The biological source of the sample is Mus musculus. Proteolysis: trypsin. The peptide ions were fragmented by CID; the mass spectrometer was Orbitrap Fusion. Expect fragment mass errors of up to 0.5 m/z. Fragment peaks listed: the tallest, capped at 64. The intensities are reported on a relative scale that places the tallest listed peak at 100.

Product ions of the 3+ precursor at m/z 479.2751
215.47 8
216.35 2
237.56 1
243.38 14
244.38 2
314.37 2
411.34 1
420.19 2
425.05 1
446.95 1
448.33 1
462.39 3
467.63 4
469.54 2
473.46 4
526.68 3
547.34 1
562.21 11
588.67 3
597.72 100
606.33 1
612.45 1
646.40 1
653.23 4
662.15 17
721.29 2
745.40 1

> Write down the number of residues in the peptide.
Peptide length = 11 residues.

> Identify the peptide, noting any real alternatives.
* IEAANVHIDPK(tmt) (confidence 99%)

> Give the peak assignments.
420.19 y5++
526.68 y7++
562.21 y8++
597.72 y9++
662.15 y10++
243.38 b2
653.23 y10-H2O++
215.47 a2

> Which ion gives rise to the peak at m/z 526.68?
You are looking at y7++ at m/z 526.68, which corresponds to the last 7 residues (NVHIDPK), charge 2+.